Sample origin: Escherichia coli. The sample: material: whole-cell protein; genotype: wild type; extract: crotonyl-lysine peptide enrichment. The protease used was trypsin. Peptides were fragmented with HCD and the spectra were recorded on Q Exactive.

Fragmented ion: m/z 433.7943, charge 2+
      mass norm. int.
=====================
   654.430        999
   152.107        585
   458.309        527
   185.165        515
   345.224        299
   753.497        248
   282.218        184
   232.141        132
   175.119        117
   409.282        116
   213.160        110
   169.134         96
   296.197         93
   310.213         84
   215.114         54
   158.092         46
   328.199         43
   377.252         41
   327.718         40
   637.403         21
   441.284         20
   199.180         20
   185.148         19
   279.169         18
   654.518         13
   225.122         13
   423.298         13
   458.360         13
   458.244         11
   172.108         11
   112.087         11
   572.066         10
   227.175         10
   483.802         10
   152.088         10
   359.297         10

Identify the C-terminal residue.
Arginine, symbol R.

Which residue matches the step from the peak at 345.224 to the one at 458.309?
Taking the difference yields 113.085, in agreement with leucine or isoleucine (L/I), residue mass 113.084.

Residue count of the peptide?
7 residues.

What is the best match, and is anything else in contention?
IVK(+68.03)IIGR
Probability correct: 99%

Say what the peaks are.
y1+ = 175.119, y2+ = 232.141, y3+ = 345.224, y4+ = 458.309, y5+ = 654.430, y5++ = 327.718, y6+ = 753.497, y6++ = 377.252, b2+ = 213.160, b3+ = 409.282, y1-NH3+ = 158.092, y2-NH3+ = 215.114, y3-NH3+ = 328.199, y4-NH3+ = 441.284, y5-NH3+ = 637.403, a2+ = 185.165, internal-II-CO = 199.180, internal-II = 227.175, internal-K(+68.03)I-CO = 282.218, internal-VK(+68.03) = 296.197, internal-K(+68.03)I = 310.213, internal-K(+68.03)II = 423.298, immonium R-NH3 = 112.087

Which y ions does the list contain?
y1, y2, y3, y4, y5 and y6.

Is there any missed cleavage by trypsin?
Missed sites: 0.

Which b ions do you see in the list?
b2 and b3.

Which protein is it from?
Enolase (eno, P0A6Q1), residues 4 to 10.